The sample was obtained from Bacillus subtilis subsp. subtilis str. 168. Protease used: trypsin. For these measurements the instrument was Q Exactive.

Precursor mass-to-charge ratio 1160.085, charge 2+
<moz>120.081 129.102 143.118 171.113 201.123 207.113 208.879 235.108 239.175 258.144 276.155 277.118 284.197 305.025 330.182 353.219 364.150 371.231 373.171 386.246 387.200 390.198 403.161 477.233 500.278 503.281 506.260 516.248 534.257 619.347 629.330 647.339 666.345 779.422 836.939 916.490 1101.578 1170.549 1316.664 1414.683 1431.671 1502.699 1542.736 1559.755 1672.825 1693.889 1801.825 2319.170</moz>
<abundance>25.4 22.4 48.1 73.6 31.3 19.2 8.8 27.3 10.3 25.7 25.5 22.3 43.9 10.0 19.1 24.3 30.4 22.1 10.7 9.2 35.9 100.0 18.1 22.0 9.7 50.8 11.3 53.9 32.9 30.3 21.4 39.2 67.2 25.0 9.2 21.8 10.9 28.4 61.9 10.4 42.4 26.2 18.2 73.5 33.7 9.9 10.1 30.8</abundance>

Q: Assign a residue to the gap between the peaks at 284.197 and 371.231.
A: A difference of 87.034 is observed; it matches serine (S), residue mass 87.032.

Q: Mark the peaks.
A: 276.155 y2 +EK; 390.198 y3 +N; 503.281 y4 +L; 666.345 y5 +Y; 779.422 y6 +L; 916.490 y7 +H; 1101.578 y9 +GQ; 1316.664 y12 +GTG; 1431.671 y13 +D; 1559.755 y15 +GA; 1672.825 y16 +L; 171.113 b2 +GI; 284.197 b3 +L; 371.231 b4 +S; 647.339 b6 +FE; 129.102 y1-H2O; 258.144 y2-H2O; 373.171 y3-NH3; 1542.736 y15-NH3; 353.219 b4-H2O; 629.330 b6-H2O; 143.118 a2; 619.347 a6; 2319.170 prec; 201.123 int LS; 207.113 int SF-CO; 235.108 int SF; 277.118 int FE; 364.150 int SFE; 477.233 int LSFE; 120.081 imm. F

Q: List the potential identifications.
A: {"GILSFELGADGTGGQHLYLNEK": 0.99}